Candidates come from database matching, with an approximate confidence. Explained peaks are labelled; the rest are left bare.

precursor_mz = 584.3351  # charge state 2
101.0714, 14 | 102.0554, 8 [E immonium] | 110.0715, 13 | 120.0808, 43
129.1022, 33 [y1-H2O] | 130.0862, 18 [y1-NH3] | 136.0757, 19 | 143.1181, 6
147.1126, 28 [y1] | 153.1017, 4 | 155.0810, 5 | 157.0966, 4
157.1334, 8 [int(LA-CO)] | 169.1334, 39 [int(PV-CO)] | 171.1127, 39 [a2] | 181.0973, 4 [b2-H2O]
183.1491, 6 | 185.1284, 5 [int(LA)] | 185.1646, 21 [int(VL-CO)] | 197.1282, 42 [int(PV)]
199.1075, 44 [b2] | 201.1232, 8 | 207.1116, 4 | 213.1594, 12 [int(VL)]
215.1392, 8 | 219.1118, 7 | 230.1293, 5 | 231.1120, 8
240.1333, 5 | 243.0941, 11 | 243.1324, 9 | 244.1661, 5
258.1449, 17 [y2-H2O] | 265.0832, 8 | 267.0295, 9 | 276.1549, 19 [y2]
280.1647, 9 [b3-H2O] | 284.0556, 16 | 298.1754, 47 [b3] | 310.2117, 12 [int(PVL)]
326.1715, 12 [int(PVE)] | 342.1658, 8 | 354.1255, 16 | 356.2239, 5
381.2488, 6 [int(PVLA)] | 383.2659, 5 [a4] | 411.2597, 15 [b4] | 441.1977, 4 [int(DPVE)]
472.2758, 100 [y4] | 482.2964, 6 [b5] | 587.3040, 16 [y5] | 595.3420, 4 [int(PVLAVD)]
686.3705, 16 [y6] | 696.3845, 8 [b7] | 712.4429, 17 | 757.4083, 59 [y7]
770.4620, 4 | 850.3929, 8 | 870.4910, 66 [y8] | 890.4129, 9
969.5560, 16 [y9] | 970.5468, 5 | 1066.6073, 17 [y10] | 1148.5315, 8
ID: TPVLAVDPVEK (confident)
PTMs: none; Formula: C53H90N12O17; Monoisotopic mass: 1166.6547 Da; Precursor error: +0.8 ppm; Source protein: Titin isoform X1 (ttn.1, A0AC58GHJ4); Organism: Danio rerio

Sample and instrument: Sampled organism(s): Danio rerio. Recorded for this sample: material: larval heads. Enzymatic digestion was performed using trypsin. Spectrometer: Q Exactive. Peaks come from MaxQuant's processed lists, in which most multiply charged fragments are given as 1+.